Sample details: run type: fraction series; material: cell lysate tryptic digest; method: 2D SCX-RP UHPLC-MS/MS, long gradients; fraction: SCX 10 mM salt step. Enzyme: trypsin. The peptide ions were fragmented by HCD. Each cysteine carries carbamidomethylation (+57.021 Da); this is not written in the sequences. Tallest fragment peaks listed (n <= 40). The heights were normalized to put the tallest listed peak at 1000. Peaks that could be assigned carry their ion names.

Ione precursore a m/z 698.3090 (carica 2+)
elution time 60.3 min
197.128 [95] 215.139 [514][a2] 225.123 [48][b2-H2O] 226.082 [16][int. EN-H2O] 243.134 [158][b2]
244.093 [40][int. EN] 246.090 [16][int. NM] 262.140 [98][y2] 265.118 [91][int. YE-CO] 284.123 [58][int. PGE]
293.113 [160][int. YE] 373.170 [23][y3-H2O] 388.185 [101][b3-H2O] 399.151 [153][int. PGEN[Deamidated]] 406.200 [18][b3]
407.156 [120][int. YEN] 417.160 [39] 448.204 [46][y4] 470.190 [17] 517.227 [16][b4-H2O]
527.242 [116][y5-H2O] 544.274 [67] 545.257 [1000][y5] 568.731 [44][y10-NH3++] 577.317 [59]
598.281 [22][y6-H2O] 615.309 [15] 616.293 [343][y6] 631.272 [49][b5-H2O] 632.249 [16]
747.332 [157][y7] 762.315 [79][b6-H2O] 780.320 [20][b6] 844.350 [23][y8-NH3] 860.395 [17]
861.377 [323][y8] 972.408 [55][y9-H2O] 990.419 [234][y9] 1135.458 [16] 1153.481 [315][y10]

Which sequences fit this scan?
EIYENMAPGEN[Deamidated]K, probability 99%

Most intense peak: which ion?
Ion: y5. m/z: 545.257. Corresponds to the last 5 residues (PGENK), charge 1+.

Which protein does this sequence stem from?
26S proteasome non-ATPase regulatory subunit 2 (PSMD2, Q13200), residues 108 to 119.